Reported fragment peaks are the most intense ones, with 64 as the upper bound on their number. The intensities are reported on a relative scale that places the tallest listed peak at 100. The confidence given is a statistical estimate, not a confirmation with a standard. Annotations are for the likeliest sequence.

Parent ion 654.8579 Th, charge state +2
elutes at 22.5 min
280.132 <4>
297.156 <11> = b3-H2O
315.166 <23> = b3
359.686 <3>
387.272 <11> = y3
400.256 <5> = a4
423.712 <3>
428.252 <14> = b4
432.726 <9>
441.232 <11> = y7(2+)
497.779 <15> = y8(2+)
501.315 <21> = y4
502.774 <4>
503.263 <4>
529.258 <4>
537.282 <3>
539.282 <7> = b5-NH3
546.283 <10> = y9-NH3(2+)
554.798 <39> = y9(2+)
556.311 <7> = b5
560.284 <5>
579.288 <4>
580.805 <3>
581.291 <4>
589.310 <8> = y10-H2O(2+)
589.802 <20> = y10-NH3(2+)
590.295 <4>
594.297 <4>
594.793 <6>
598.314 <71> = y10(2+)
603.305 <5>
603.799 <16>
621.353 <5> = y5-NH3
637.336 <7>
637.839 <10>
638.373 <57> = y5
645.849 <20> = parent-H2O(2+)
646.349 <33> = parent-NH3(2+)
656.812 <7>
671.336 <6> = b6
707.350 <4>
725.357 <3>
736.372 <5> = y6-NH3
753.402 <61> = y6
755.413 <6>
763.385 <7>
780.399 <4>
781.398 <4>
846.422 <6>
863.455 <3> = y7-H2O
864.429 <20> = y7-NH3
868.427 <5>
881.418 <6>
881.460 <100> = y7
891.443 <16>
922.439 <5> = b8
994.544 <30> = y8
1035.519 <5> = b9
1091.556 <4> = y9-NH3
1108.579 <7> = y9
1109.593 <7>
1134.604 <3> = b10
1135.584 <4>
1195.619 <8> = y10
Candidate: LSNIQDHNLVR, 99%

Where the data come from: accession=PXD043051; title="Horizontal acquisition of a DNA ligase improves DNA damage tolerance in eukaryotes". Sample source (organism): Adineta vaga. Proteins were subjected to digestion with trypsin. MS/MS acquired on timsTOF Pro.